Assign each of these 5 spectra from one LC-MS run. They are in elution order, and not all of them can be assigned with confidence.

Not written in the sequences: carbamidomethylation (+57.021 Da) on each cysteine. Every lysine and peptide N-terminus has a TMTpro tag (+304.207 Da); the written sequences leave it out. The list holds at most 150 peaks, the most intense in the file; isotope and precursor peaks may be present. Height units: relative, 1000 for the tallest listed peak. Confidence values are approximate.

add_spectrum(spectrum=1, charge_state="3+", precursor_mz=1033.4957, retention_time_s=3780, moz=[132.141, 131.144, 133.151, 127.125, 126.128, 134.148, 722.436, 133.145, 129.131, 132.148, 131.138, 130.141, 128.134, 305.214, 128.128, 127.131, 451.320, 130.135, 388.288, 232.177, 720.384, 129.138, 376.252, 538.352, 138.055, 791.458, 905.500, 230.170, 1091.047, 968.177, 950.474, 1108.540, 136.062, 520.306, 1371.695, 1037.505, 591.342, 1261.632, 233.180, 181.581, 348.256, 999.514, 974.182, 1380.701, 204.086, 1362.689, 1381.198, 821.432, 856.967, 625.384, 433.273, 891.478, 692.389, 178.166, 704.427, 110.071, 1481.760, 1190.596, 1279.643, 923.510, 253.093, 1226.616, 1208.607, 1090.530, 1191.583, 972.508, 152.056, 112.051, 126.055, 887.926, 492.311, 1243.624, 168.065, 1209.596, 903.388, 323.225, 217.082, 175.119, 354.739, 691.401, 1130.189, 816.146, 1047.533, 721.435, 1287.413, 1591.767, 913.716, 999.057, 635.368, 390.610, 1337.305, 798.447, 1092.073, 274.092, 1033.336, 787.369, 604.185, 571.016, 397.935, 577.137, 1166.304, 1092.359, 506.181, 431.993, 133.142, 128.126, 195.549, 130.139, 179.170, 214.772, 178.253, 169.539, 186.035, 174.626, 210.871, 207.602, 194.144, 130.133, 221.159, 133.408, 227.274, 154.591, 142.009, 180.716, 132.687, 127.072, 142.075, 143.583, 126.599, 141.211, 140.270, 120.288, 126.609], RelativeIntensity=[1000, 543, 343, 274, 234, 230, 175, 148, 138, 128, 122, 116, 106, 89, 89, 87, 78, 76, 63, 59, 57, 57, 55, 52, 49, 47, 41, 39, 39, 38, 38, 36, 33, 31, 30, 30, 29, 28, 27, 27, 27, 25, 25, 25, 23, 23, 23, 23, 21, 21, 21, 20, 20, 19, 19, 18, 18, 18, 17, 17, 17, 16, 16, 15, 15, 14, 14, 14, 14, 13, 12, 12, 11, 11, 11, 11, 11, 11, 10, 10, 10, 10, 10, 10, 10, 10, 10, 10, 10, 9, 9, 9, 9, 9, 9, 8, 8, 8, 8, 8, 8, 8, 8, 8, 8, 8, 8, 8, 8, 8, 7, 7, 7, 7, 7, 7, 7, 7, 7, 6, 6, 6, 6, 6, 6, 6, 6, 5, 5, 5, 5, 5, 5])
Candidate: AGSAETESAT(+79.97)KASTDNS(+79.97)PSSK [85%]; or AGSAETESATKAS(+79.97)TDNS(+79.97)PSSK [10%]
The peaks do not settle the modification site.
Peaks accounted for (best match): 451.320 y1 +K, 538.352 y2 +S, 625.384 y3 +S, 722.436 y4 +P, 376.252 b1 +A, 433.273 b2 +G, 520.306 b3 +S, 591.342 b4 +A, 720.384 b5 +E, 821.432 b6 +T, 950.474 b7 +E, 1037.505 b8 +S, 1108.540 b9 +A, 704.427 y4-H2O, 791.458 y5-H3PO4, 905.500 y6-H3PO4, 1208.607 y9-H3PO4, 1279.643 y10-H3PO4, 1090.530 b9-H2O, 1191.583 b10-H3PO4, 891.478 b13-H3PO4++, 999.514 b15-H3PO4++, 348.256 a1, 492.311 a3, 692.389 a5, 217.082 ES internal, 305.214 tag ion, 126.128 reporter, 127.125 reporter, 127.131 reporter, 128.126 reporter, 128.128 reporter, 128.134 reporter, 129.131 reporter, 129.138 reporter, 130.133 reporter, 130.135 reporter, 130.139 reporter, 130.141 reporter, 131.138 reporter, 131.144 reporter, 132.141 reporter, 132.148 reporter, 133.142 reporter, 133.145 reporter, 133.151 reporter, 134.148 reporter

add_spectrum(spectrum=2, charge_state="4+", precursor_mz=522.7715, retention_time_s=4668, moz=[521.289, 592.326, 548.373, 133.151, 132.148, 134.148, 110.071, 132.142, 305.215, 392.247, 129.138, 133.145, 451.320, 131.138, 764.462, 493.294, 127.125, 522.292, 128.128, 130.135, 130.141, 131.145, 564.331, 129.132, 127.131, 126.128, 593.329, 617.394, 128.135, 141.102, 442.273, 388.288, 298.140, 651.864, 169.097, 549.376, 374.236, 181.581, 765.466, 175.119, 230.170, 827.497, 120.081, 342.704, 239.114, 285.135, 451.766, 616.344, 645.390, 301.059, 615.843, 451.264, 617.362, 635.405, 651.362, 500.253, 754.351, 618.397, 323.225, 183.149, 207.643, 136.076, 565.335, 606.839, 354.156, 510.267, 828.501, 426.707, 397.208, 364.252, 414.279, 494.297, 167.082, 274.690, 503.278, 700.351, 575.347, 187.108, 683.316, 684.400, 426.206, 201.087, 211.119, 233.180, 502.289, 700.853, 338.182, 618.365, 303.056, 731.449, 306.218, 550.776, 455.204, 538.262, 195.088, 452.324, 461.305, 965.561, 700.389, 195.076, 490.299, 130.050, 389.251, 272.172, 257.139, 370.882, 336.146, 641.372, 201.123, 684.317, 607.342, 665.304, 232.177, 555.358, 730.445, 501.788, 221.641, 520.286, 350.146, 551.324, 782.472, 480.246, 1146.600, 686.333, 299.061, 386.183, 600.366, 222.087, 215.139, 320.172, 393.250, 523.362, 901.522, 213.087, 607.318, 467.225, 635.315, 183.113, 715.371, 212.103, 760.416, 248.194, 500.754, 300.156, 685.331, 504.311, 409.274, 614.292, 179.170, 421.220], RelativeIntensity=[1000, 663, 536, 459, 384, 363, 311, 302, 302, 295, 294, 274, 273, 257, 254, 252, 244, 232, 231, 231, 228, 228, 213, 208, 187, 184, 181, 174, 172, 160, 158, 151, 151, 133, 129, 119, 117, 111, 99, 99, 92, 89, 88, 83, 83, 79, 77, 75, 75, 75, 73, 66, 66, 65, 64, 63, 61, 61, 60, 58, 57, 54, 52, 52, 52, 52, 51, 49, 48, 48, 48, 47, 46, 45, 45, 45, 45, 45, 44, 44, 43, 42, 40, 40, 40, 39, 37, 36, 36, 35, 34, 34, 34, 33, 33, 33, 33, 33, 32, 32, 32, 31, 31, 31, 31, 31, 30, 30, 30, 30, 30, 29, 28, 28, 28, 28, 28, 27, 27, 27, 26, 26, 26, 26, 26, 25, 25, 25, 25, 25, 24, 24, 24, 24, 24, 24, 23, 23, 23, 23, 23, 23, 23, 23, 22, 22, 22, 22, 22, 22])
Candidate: SEAPAEVTHFS(+79.97)PK [99%]
Peaks accounted for: 451.320 y1 +K, 548.373 y2 +P, 274.690 y2++, 715.371 y3 +S(+79.97), 500.253 y5++ +HF, 550.776 y6++ +T, 700.351 y9++ +AEV, 392.247 b1 +S, 592.326 b3 +EA, 760.416 b5 +PA, 617.394 y3-H3PO4, 764.462 y4-H3PO4, 901.522 y5-H3PO4, 451.264 y5-H3PO4++, 501.788 y6-H3PO4++, 551.324 y7-H3PO4++, 615.843 y8-H3PO4++, 651.362 y9-H3PO4++, 503.278 b2-H2O, 364.252 a1, 493.294 a2, 564.331 a3, 141.102 AP-CO internal, 169.097 AP internal, 183.113 VT-H2O internal, 201.087 EA internal, 201.123 VT internal, 211.119 TH-CO internal, 239.114 TH internal, 257.139 HF-CO internal, 285.135 HF internal, 298.140 EAP internal, 300.156 AEV internal, 320.172 VTH-H2O internal, 338.182 VTH internal, 386.183 THF internal, 397.208 PAEV internal, 467.225 EVTH internal, 635.315 PAEVTH internal, 110.071 imm(H), 120.081 imm(F), 305.215 tag ion, 126.128 reporter, 127.125 reporter, 127.131 reporter, 128.128 reporter, 128.135 reporter, 129.132 reporter, 129.138 reporter, 130.135 reporter, 130.141 reporter, 131.138 reporter, 131.145 reporter, 132.142 reporter, 132.148 reporter, 133.145 reporter, 133.151 reporter, 134.148 reporter, 306.218 tag ion iso1, 393.250 b1 iso1, 452.324 y1 iso1, 494.297 a2 iso1, 500.754 y5++ iso1, 549.376 y2 iso1, 565.335 a3 iso1, 593.329 b3 iso1, 616.344 y8-H3PO4++ iso1, 618.397 y3-H3PO4 iso1, 700.853 y9++ iso1, 765.466 y4-H3PO4 iso1
Looks chimeric with: HLEINPDHPIVETLR, 4+, precursor 522.54. Ions: 175.119 y1, 389.251 y3, 555.358 b2, 617.362 y5, 684.400 b3, 730.445 y6, 827.497 y7

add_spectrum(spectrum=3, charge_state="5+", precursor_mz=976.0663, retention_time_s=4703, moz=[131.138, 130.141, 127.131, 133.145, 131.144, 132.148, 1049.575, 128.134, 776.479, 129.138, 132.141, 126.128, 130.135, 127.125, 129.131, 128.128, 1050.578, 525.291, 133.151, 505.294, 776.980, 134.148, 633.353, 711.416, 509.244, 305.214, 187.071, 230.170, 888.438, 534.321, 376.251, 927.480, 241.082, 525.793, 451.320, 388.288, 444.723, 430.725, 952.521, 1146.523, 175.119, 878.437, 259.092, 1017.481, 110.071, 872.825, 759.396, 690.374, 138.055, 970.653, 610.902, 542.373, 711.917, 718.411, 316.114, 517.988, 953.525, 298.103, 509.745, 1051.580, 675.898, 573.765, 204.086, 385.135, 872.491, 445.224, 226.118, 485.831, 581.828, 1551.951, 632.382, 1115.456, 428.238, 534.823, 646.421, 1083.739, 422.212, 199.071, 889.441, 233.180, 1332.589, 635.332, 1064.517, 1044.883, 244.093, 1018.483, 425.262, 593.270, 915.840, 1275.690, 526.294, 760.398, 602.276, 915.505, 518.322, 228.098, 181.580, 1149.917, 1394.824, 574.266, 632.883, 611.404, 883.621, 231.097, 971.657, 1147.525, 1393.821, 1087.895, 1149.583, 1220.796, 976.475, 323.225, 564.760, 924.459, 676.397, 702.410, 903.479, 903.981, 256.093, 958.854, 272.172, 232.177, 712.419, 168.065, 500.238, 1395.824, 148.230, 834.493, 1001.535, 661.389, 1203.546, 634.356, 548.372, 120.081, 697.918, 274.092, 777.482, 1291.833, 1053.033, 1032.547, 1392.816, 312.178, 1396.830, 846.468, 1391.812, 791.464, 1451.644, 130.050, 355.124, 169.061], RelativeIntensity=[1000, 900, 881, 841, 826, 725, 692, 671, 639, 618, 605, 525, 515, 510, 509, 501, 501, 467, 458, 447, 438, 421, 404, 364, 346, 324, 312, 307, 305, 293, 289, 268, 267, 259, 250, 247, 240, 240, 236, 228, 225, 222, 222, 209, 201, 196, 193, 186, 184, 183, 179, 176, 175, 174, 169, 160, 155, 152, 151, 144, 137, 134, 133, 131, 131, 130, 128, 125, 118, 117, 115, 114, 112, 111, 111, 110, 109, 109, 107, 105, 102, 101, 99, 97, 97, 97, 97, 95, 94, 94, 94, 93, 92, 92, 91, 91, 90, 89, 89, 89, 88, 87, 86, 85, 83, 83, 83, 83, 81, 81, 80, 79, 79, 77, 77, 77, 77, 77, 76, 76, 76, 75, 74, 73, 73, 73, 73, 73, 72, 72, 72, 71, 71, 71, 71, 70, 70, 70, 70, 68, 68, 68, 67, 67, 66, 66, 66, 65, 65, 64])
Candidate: AEQGS(+79.97)EEEGEGEEEEEEGGESKADDPYAHLSKK [99%]
Peaks accounted for: 451.320 y1 +K, 883.621 y2 +K, 970.653 y3 +S, 485.831 y3++, 1083.739 y4 +L, 542.373 y4++, 1220.796 y5 +H, 610.902 y5++, 1291.833 y6 +A, 646.421 y6++, 1551.951 y8 +PY, 776.479 y8++, 517.988 y8+++, 791.464 y13+++, 872.491 y16+++ +GGE, 915.505 y17+++ +E, 1001.535 y19+++ +EE, 1149.583 y23+++, 376.251 b1 +A, 505.294 b2 +E, 633.353 b3 +Q, 690.374 b4 +G, 1115.456 b7 +S(+79.97)EE, 759.396 b5-H3PO4, 888.438 b6-H3PO4, 1017.481 b7-H3PO4, 1146.523 b8-H3PO4, 1203.546 b9-H3PO4, 1332.589 b10-H3PO4, 244.093 GEG internal, 298.103 EEG-H2O internal, 316.114 EEG internal, 110.071 imm(H), 305.214 tag ion, 126.128 reporter, 127.125 reporter, 127.131 reporter, 128.128 reporter, 128.134 reporter, 129.131 reporter, 129.138 reporter, 130.135 reporter, 130.141 reporter, 131.138 reporter, 131.144 reporter, 132.141 reporter, 132.148 reporter, 133.145 reporter, 133.151 reporter, 134.148 reporter, 518.322 y8+++ iso1, 611.404 y5++ iso1, 634.356 b3 iso1, 760.398 b5-H3PO4 iso1, 776.980 y8++ iso1, 777.482 y8++ iso2, 872.825 y16+++ iso1, 889.441 b6-H3PO4 iso1, 915.840 y17+++ iso1, 971.657 y3 iso1, 1018.483 b7-H3PO4 iso1, 1147.525 b8-H3PO4 iso1, 1149.917 y23+++ iso1

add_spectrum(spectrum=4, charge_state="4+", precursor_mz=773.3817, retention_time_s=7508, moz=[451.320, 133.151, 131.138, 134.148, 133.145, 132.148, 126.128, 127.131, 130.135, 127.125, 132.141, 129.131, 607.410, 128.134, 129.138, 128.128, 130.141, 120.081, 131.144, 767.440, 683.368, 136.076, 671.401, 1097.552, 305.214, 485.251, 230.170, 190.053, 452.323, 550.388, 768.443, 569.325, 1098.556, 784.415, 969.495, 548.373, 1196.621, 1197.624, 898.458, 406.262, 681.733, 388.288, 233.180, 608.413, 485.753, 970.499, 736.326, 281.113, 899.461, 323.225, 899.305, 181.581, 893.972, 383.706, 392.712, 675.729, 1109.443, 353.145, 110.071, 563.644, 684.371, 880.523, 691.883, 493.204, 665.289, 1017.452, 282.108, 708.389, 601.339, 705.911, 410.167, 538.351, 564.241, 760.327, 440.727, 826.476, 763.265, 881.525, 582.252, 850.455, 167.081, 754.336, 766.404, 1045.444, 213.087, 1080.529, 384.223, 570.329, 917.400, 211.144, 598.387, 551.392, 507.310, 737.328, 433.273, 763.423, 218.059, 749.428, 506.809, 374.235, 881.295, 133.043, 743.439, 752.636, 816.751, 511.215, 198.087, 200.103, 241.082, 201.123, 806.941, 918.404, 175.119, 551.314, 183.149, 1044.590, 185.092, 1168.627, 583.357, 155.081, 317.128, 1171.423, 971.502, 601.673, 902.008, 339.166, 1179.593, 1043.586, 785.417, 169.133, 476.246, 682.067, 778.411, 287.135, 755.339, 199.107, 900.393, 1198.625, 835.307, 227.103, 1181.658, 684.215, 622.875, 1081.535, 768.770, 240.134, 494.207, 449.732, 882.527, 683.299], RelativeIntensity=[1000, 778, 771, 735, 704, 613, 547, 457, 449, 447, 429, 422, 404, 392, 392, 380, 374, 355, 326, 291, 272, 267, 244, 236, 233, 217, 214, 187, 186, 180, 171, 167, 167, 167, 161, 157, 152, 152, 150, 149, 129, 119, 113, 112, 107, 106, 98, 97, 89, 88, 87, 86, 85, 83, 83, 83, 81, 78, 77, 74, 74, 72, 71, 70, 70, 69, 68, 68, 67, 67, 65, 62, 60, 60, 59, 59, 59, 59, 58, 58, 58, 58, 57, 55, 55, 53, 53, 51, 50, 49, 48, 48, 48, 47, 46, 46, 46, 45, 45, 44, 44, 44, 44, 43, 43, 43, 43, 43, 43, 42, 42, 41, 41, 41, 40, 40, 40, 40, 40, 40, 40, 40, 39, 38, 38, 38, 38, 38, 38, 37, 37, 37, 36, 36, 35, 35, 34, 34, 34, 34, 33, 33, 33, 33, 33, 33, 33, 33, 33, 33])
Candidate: TYNTNAQVPDS(+79.97)AGTATAYLCGVK [45%]; or TYNTNAQVPDSAGT(+79.97)ATAYLCGVK [25%]; or TYNTNAQVPDSAGTAT(+79.97)AYLCGVK [20%]
The peaks do not settle the modification site.
Peaks accounted for (best match): 451.320 y1 +K, 550.388 y2 +V, 607.410 y3 +G, 767.440 y4 +C, 384.223 y4++, 880.523 y5 +L, 1043.586 y6 +Y, 406.262 b1 +T, 569.325 b2 +Y, 683.368 b3 +N, 784.415 b4 +T, 898.458 b5 +N, 969.495 b6 +A, 1097.552 b7 +Q, 1196.621 b8 +V, 749.428 y4-H2O, 551.314 b2-H2O, 766.404 b4-H2O, 1080.529 b7-NH3, 1179.593 b8-NH3, 1168.627 a8, 185.092 PD-CO internal, 200.103 AQ internal, 213.087 PD internal, 218.059 CG internal, 287.135 TNA internal, 317.128 CGV internal, 493.204 YNTN internal, 494.207 YLCG internal, 133.043 imm(C(cam)), 136.076 imm(Y), 305.214 tag ion, 126.128 reporter, 127.125 reporter, 127.131 reporter, 128.128 reporter, 128.134 reporter, 129.131 reporter, 129.138 reporter, 130.135 reporter, 130.141 reporter, 131.138 reporter, 131.144 reporter, 132.141 reporter, 132.148 reporter, 133.145 reporter, 133.151 reporter, 134.148 reporter, 452.323 y1 iso1, 551.392 y2 iso1, 570.329 b2 iso1, 608.413 y3 iso1, 684.371 b3 iso1, 768.443 y4 iso1, 785.417 b4 iso1, 881.525 y5 iso1, 882.527 y5 iso2, 899.461 b5 iso1, 970.499 b6 iso1, 971.502 b6 iso2, 1044.590 y6 iso1, 1081.535 b7-NH3 iso1, 1098.556 b7 iso1, 1197.624 b8 iso1, 1198.625 b8 iso2

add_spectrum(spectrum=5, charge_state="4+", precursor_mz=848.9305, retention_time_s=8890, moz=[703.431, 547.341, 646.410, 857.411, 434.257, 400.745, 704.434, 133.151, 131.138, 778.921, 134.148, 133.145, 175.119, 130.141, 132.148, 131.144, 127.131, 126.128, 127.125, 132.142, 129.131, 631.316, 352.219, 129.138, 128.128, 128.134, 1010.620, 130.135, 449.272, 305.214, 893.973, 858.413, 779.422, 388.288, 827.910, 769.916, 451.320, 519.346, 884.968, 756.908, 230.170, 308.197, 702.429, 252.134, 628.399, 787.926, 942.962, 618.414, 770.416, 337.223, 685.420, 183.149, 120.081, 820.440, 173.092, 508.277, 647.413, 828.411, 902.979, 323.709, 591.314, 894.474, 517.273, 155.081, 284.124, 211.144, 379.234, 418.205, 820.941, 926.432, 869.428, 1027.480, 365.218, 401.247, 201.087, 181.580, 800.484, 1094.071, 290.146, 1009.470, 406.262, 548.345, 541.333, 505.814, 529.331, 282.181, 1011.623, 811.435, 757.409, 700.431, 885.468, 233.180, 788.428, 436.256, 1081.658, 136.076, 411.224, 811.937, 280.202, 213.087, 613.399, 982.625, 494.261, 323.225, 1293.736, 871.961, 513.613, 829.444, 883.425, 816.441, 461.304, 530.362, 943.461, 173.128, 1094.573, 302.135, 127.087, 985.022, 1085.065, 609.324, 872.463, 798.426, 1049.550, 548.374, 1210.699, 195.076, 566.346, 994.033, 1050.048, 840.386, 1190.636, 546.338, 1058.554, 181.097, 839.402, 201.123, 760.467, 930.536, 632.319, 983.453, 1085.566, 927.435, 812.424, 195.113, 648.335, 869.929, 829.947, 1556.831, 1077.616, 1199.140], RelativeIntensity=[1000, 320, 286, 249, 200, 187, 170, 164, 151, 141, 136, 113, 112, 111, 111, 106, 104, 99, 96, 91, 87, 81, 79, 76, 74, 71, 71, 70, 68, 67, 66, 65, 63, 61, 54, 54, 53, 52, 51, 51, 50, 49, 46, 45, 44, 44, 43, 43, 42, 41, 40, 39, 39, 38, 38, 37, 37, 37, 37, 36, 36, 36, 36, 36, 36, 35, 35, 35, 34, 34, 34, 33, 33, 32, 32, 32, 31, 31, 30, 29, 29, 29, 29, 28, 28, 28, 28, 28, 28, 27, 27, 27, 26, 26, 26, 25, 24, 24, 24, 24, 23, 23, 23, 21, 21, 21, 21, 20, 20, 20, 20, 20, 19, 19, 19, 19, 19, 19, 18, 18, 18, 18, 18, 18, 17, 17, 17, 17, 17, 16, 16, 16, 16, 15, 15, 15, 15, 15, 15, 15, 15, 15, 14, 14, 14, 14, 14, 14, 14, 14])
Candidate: ELVGPPLAETVFT(+79.97)PKTS(+79.97)PENVQDR [85%]; or ELVGPPLAET(+79.97)VFTPKTS(+79.97)PENVQDR [10%]
The peaks do not settle the modification site.
Peaks accounted for (best match): 175.119 y1 +R, 290.146 y2 +D, 418.205 y3 +Q, 517.273 y4 +V, 631.316 y5 +N, 857.411 y7 +PE, 827.910 y11++, 434.257 b1 +E, 547.341 b2 +L, 646.410 b3 +V, 703.431 b4 +G, 800.484 b5 +P, 1010.620 b7 +PL, 1081.658 b8 +A, 1210.699 b9 +E, 839.402 y7-H2O, 840.386 y7-NH3, 926.432 y8-H3PO4, 1027.480 y9-H3PO4, 1556.831 y11-H3PO4, 778.921 y11-H3PO4++, 869.428 y12-H3PO4++, 942.962 y13-H3PO4++, 529.331 b2-H2O, 628.399 b3-H2O, 685.420 b4-H2O, 1293.736 b10-H2O, 406.262 a1, 519.346 a2, 618.414 a3, 982.625 a7, 127.087 GP-CO internal, 155.081 GP internal, 173.092 AE-CO internal, 173.128 TV-CO internal, 183.149 PL-CO internal, 195.113 PP internal, 201.087 AE internal, 201.123 TV internal, 211.144 PL internal, 252.134 GPP internal, 282.181 PLA internal, 284.124 AET-H2O internal, 302.135 AET internal, 308.197 PPL internal, 365.218 GPPL internal, 379.234 PPLA internal, 411.224 PLAE internal, 508.277 PPLAE internal, 530.362 PK internal, 609.324 PPLAET internal, 812.424 T(+79.97)PKT internal, 120.081 imm(F), 305.214 tag ion, 126.128 reporter, 127.125 reporter, 127.131 reporter, 128.128 reporter, 128.134 reporter, 129.131 reporter, 129.138 reporter, 130.135 reporter, 130.141 reporter, 131.138 reporter, 131.144 reporter, 132.142 reporter, 132.148 reporter, 133.145 reporter, 133.151 reporter, 134.148 reporter, 548.345 b2 iso1, 632.319 y5 iso1, 647.413 b3 iso1, 704.434 b4 iso1, 779.422 y11-H3PO4++ iso1, 828.411 y11++ iso1, 858.413 y7 iso1, 869.929 y12-H3PO4++ iso1, 927.435 y8-H3PO4 iso1, 943.461 y13-H3PO4++ iso1, 1011.623 b7 iso1

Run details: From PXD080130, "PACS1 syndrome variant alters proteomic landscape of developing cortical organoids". The analysed material came from Homo sapiens. Organoids were sonicated and digested with trypsin on S-Traps, then labelled in five TMTpro 16-plexes with a pooled reference channel. Peptides were split for high-pH reverse-phase fractionation (8 fractions) and Fe-NTA phosphopeptide enrichment (5 fractions), then analysed on an Orbitrap Fusion Lumos. The sample: material: cortical organoids. The proteins had been digested by trypsin. Mass spectrometer: Orbitrap Fusion Lumos. Fragmentation method: HCD.